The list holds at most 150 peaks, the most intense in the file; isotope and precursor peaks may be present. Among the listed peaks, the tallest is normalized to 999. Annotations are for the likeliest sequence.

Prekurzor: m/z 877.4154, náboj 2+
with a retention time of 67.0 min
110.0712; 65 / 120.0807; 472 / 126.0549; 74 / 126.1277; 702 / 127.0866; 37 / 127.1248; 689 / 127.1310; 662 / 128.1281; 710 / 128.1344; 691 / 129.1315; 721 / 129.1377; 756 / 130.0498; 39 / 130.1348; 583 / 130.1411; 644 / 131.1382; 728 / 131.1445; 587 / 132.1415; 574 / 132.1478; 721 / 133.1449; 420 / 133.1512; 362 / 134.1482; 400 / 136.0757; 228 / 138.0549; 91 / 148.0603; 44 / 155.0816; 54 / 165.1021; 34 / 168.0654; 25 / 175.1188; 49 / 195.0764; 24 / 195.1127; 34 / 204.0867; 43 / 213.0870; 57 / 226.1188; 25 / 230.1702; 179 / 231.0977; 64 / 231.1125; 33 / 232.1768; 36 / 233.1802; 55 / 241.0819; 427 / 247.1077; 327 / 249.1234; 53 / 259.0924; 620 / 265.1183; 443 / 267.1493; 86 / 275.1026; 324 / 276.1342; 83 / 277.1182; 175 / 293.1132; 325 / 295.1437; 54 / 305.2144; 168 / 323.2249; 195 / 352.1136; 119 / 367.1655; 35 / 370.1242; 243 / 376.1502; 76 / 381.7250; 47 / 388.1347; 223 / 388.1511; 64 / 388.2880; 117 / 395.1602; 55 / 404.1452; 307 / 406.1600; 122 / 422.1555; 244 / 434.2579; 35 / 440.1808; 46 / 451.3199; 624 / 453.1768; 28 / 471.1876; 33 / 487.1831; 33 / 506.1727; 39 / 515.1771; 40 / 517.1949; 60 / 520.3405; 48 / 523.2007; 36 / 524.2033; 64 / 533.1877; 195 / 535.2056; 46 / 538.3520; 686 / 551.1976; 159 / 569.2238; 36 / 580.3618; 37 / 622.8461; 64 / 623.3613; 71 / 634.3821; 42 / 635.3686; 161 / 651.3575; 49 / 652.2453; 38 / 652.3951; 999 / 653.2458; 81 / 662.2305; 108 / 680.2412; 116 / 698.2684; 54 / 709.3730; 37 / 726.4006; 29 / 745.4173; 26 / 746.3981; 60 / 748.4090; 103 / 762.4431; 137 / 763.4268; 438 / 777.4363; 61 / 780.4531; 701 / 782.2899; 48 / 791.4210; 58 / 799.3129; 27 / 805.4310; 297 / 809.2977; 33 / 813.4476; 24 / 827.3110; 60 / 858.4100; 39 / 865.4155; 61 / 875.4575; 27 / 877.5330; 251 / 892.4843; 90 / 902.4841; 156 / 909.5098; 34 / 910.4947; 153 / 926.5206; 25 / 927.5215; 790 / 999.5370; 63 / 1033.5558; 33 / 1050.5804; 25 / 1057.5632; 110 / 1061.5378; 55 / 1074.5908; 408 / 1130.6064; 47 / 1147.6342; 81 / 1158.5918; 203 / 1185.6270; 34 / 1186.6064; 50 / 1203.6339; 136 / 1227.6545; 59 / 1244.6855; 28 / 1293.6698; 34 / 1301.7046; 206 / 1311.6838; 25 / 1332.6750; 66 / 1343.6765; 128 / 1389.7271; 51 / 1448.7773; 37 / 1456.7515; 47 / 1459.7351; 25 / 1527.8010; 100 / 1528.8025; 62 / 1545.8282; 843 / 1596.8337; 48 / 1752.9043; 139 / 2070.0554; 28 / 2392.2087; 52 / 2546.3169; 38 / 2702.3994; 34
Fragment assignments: 451.3199: y1+ | 538.3520: y2+ | 652.3951: y3+ | 780.4531: y4+ | 927.5215: y5+ | 1074.5908: y6+ | 1203.6339: y7+ | 1332.6750: y8+ | 293.1132: b2+ | 422.1555: b3+ | 551.1976: b4+ | 680.2412: b5+ | 827.3110: b6+ | 520.3405: y2-H2O+ | 634.3821: y3-H2O+ | 635.3686: y3-NH3+ | 762.4431: y4-H2O+ | 763.4268: y4-NH3+ | 909.5098: y5-H2O+ | 910.4947: y5-NH3+ | 1057.5632: y6-NH3+ | 1185.6270: y7-H2O+ | 1186.6064: y7-NH3+ | 275.1026: b2-H2O+ | 404.1452: b3-H2O+ | 533.1877: b4-H2O+ | 662.2305: b5-H2O+ | 809.2977: b6-H2O+ | 265.1183: a2+ | 523.2007: a4+ | 652.2453: a5+ | 799.3129: a6+ | 231.0977: EE-CO internal | 241.0819: EE-H2O internal | 249.1234: EF-CO internal | 259.0924: EE internal | 267.1493: FF-CO internal | 276.1342: FQ internal | 277.1182: EF internal | 295.1437: FF internal | 370.1242: EEE-H2O internal | 388.1347: EEE internal | 388.1511: EEF-H2O internal | 406.1600: EEF internal | 535.2056: EEEF internal | 120.0807: imm F | 136.0757: imm Y | 305.2144: tag ion | 126.1277: tag reporter | 127.1248: tag reporter | 127.1310: tag reporter | 128.1281: tag reporter | 128.1344: tag reporter | 129.1315: tag reporter | 129.1377: tag reporter | 130.1348: tag reporter | 130.1411: tag reporter | 131.1382: tag reporter | 131.1445: tag reporter | 132.1415: tag reporter | 132.1478: tag reporter | 133.1449: tag reporter | 133.1512: tag reporter | 134.1482: tag reporter
Best match: EYEEEFFQNSK(+304.21)
Posterior probability: 99%
Close rivals: nothing close
Mods: a TMTpro tag on K11
Formula: C73[13C]7H113N15[15N]2O27
Precursor mass error: -0.3 ppm
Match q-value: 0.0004
Source protein: Dynamin-like GTPase OPA1, mitochondrial (Opa1, Q2TA68)
Location: 517-527
Protein's organism: Rattus norvegicus
Measured neutral mass: 1752.816 Da
Stretches of unproven order: E1-Y2

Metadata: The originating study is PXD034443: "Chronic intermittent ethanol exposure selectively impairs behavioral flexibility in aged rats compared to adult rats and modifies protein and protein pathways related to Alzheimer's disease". The analysed material came from Rattus norvegicus. Sample details: material: hippocampus; time: young adult (8 weeks old at start); tmt mix: ethanol gavage and water gavage rats; fraction: 7. Proteins were subjected to digestion with trypsin. Acquisition was done on Q Exactive HF.